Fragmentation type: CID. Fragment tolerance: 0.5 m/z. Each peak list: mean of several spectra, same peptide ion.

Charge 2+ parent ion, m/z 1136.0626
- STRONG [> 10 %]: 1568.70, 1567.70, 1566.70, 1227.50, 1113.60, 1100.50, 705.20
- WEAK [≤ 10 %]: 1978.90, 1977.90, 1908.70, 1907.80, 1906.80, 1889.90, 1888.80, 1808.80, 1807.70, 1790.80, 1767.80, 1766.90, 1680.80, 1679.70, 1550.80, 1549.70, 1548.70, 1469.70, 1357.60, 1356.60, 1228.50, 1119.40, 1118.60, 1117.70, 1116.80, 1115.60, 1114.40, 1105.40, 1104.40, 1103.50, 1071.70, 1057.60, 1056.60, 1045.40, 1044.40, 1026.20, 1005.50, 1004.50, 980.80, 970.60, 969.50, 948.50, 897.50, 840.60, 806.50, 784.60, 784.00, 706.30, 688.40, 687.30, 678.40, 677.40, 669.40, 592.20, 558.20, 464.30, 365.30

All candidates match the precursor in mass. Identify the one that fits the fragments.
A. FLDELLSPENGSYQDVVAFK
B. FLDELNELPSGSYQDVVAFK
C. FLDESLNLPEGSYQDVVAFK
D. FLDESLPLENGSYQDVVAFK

It is D, FLDESLPLENGSYQDVVAFK.

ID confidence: almost certain
Peak annotations: {"1566.70": "y14", "1567.70": "y14 iso1", "1227.50": "y11", "1113.60": "y10", "705.20": "b6", "1356.60": "y12", "1228.50": "y11 iso1", "1549.70": "y14-NH3", "687.30": "b6-H2O", "1114.40": "y10 iso1", "1906.80": "b17", "784.00": "y14 2+", "1907.80": "b17 iso1", "1357.60": "y12 iso1", "840.60": "y15 2+", "1548.70": "y14-H2O", "1550.80": "y14-NH3 iso1", "1679.70": "y15", "1056.60": "y9", "1044.40": "b9", "365.30": "y3", "464.30": "y4", "969.50": "y8", "1680.80": "y15 iso1", "706.30": "b6 iso1", "1766.90": "y16", "1807.70": "b16", "1888.80": "b17-H2O", "688.40": "b6-H2O iso1", "678.40": "y6", "806.50": "y7", "1790.80": "b16-NH3", "1977.90": "b18", "1469.70": "y13", "1045.40": "b9 iso1", "897.50": "b8-H2O", "592.20": "b5", "1767.80": "y16 iso1", "1978.90": "b18 iso1", "1057.60": "y9 iso1", "948.50": "y17 2+", "1808.80": "b16 iso1", "970.60": "y8 iso1", "677.40": "a6"}